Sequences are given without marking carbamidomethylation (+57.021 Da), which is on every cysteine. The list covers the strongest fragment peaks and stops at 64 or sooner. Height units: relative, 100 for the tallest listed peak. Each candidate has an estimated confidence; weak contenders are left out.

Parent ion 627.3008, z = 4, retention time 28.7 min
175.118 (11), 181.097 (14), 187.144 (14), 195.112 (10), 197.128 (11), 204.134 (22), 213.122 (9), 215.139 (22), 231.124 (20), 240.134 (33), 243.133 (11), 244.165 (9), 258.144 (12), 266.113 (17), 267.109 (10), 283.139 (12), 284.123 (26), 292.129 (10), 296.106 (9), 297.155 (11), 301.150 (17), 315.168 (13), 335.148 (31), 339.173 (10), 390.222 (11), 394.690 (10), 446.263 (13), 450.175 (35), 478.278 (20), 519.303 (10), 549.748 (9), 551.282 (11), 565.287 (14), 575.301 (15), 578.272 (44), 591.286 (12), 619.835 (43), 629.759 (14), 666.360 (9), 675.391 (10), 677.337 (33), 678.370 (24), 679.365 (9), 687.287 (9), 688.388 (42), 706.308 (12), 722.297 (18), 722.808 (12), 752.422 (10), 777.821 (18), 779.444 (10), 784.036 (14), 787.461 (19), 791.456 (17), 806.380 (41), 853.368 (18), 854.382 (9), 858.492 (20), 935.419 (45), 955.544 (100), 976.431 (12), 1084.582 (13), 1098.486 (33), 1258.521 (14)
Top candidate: (+43.01)-LTGIKHELQANCYEEVKDRC
Match confidence: 0.99
Alternative assignments: none found
Modifications: carbamylation on the N-terminus | Share of listed intensity explained: 37% | Protein match: Cofilin-1 (CFL1, P23528) | Position in protein: 128-147 | Protein's organism: Homo sapiens | Precursor neutral mass: 2505.174 Da
Fragment ions:
935.419 → y7
578.272 → y4
806.380 → y6
450.175 → y3
677.337 → y5
1098.486 → y8
240.134 → b2-H2O
335.148 → y2
777.821 → y12-NH3^2+
722.297 → y11^2+
784.036 → y19^3+
629.759 → y9^2+
1258.521 → y9
315.168 → b3
258.144 → b2
297.155 → b3-H2O
394.690 → y6-H2O^2+
339.173 → y5^2+
675.391 → b6-H2O
549.748 → y8^2+

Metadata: Material from Homo sapiens was analysed. Experimental condition: material: lung tissue; clinical group: lung squamous cell carcinoma tumor; method: label-free LC-MS/MS, Q Exactive, basic reversed-phase fractionation; fraction: bRPLC fraction 01. Fragment ions were generated by HCD.